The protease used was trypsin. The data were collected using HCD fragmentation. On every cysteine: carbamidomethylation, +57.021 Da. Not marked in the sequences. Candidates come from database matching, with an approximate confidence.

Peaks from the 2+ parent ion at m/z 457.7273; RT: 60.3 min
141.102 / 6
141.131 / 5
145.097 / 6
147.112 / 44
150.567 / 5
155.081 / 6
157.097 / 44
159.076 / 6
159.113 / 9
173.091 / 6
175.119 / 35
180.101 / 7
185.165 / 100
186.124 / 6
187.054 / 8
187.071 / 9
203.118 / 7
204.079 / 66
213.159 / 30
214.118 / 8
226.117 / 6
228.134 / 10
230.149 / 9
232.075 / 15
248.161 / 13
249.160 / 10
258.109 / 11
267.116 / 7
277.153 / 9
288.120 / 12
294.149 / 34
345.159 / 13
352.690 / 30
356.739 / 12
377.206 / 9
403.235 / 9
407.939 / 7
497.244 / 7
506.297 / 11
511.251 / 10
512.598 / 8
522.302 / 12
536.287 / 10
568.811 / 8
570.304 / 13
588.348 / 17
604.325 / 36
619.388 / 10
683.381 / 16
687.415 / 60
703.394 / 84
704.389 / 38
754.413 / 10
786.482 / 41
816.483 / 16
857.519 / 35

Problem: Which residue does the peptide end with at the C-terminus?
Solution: Residue: lysine (K).

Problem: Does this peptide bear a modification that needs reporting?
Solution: Yes, the peptide has oxidation on M6.

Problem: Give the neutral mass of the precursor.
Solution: Taking the proton mass 1.00728 off the m/z and then multiplying by 2 gives 913.440 Da.

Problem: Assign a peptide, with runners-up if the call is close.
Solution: CALYIM[Oxidation]K
Confidence: almost certain
Runners-up: none

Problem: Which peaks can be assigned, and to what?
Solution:
ion	m/z
y_1	147.11
y_2	294.15
y_5	683.38
y_6	754.41
b_2	232.08
b_3	345.16
y_2-CH4SO	230.15
y_4-CH4SO	506.30
a_2	204.08

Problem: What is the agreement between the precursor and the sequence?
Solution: The calculated m/z comes out at 457.7273, for an error of -0.1 ppm.

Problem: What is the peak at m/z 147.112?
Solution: m/z 147.112 = y_1; the last residue (K), charge 1+.